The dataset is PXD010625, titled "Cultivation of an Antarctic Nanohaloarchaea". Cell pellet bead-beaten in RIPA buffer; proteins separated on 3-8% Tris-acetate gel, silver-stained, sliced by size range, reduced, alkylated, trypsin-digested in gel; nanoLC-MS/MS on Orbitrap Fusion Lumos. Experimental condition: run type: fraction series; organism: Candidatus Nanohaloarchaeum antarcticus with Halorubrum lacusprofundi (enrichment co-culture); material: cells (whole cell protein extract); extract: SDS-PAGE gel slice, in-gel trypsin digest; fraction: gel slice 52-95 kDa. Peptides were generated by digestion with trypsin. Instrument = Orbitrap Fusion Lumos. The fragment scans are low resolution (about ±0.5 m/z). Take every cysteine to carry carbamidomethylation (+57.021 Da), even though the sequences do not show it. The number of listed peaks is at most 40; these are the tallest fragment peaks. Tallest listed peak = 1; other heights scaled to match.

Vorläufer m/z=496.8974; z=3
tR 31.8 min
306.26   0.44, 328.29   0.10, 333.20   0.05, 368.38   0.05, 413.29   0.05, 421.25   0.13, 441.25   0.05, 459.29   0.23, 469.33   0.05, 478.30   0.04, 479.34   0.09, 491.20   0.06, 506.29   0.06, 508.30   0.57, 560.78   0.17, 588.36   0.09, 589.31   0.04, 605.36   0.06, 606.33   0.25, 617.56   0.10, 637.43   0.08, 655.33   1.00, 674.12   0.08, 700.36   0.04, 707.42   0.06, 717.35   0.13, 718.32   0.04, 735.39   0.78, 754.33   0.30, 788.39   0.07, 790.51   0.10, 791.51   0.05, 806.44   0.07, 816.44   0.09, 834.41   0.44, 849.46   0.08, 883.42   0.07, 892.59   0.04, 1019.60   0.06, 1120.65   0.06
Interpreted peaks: {"655.33": "y(5)", "735.39": "b(6)", "508.30": "y(4)", "306.26": "y(2)", "834.41": "b(7)", "754.33": "y(6)", "606.33": "b(5)", "459.29": "b(4)", "421.25": "y(3)", "717.35": "b(6)-18", "328.29": "y(5)(2+)", "588.36": "b(5)-18", "816.44": "b(7)-18", "883.42": "y(7)", "441.25": "b(4)-18", "368.38": "b(6)(2+)"}
Candidate: KTNDFEVFSDMR
Conf.: near certain
Lower-ranked matches: nothing close
Calculated mass: 1487.6715 Da; Mass error: -0.7 ppm; Intensity explained: 75%; Measured neutral mass: 1487.670 Da; Stretches of unproven order: K1-D4, M11-R12